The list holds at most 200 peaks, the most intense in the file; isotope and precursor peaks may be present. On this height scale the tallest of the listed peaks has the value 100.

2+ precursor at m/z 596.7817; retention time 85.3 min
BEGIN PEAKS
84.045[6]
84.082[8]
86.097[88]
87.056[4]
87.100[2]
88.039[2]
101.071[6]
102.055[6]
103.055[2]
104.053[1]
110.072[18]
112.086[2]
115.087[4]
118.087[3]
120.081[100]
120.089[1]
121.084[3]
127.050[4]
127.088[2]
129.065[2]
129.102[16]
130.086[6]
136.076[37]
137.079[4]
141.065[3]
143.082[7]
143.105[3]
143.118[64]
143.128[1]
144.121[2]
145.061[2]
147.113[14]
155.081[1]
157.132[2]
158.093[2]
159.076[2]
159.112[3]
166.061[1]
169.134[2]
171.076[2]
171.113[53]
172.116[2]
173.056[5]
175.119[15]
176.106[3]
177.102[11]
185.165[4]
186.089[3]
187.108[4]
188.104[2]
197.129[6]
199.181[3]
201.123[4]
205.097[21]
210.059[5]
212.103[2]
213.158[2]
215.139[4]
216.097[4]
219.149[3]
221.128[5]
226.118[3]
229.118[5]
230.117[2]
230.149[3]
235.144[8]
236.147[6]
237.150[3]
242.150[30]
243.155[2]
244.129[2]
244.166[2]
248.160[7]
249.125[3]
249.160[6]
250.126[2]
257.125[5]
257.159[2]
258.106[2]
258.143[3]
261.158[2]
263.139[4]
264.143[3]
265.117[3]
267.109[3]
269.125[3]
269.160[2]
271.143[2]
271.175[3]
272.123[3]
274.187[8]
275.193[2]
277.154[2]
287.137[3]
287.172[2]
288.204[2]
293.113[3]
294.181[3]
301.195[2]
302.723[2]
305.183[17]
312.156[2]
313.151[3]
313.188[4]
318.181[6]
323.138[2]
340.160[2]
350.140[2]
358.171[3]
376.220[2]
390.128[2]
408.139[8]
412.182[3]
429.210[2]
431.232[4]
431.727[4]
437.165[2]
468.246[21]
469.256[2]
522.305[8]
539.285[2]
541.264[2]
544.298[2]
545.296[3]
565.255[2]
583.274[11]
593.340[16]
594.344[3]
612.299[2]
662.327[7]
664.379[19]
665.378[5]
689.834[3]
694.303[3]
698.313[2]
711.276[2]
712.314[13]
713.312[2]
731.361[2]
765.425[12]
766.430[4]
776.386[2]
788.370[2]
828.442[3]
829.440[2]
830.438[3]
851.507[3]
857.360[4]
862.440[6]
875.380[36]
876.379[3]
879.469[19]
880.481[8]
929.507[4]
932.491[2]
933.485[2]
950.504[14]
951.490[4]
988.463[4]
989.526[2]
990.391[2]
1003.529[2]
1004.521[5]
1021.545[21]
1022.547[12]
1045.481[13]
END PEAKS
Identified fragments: 84.045 (immonium E-H2O); 84.082 (immonium K-NH3); 86.097 (immonium L/I); 87.100 (immonium L/I isotope); 88.039 (immonium D); 102.055 (immonium E); 120.081 (immonium F); 121.084 (immonium F isotope); 129.102 (y1-H2O); 130.086 (y1-NH3); 136.076 (immonium Y); 137.079 (immonium Y isotope); 141.065 (int GT-H2O); 143.118 (int GI-CO); 144.121 (int GI-CO isotope); 147.113 (y1); 159.076 (int GT); 171.113 (int GI); 172.116 (int GI isotope); 177.102 (a2); 205.097 (b2); 230.149 (y2-H2O); 248.160 (y2); 249.160 (int IY-CO); 265.117 (int YE-CO); 277.154 (int IY); 287.172 (y3-H2O); 293.113 (int YE); 305.183 (y3); 318.181 (b3); 390.128 (int YED-H2O); 408.139 (int YED); 437.165 (int DYGT); 468.246 (y4); 583.274 (y5); 694.303 (y6-H2O); 712.314 (y6); 713.312 (y6 isotope); 857.360 (y7-H2O); 875.380 (y7); 876.379 (y7 isotope); 988.463 (y8); 1045.481 (y9)
Call: FGIYEDYGTK
ID confidence: 99%
Alternative assignments: nothing close
Calculated monoisotopic mass: 1191.5448 Da
Mass error: +3.4 ppm
Backbone bonds with an ion: 9 of 9
Protein: Alpha-galactosidase (gana-1, Q21801)
Protein positions: 115-124
Neutral mass: 1191.549 Da

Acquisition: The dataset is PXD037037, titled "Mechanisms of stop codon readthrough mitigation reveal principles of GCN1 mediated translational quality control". Species listed for the study: Caenorhabditis elegans and Homo sapiens. The proteins underwent trypsin digestion. The measurements used Q Exactive HF as the mass spectrometer and HCD for fragmentation.